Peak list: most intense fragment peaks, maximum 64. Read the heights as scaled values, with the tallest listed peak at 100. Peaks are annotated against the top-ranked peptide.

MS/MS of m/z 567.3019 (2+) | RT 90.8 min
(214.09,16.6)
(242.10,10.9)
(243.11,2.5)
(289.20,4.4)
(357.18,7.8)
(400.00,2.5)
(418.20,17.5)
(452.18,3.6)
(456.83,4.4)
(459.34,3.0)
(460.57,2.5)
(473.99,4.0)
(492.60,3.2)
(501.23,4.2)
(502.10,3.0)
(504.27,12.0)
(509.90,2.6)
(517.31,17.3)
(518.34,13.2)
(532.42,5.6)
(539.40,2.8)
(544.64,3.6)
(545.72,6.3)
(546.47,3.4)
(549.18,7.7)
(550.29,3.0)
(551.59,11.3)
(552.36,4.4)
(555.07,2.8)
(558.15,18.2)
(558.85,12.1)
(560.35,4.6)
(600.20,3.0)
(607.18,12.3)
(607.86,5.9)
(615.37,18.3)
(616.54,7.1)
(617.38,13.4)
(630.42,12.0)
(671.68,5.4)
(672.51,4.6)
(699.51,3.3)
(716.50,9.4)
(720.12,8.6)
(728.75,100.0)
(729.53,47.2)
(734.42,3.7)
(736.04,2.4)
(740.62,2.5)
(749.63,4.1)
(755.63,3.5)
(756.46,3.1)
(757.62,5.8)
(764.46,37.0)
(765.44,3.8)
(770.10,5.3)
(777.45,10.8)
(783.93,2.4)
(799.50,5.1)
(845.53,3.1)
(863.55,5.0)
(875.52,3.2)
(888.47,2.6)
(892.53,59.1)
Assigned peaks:
- 289.20: y_2
- 418.20: y_3
- 517.31: y_4
- 630.42: y_5
- 777.45: y_6
- 892.53: y_7
- 242.10: b_2
- 357.18: b_3
- 504.27: b_4
- 617.38: b_5
- 716.50: b_6
- 845.53: b_7
- 875.52: y_7-NH3
- 214.09: a_2
- 558.15: precursor-H2O(2+)
Possible peptides:
- [+57.0215]-AIDFLVENR - moderate
Neutral mass: 1132.589 Da

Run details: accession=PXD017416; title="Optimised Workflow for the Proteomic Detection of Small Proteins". Organism of origin: Bacillus subtilis subsp. subtilis str. 168. Recorded for this sample: strain: 168 trp+; material: cells; extract: trypsin digest; method: LTQ Orbitrap Elite, CID. The peptides come from proteins digested with trypsin. MS2 fragmentation method: CID. Fragment tolerance: 0.5 m/z.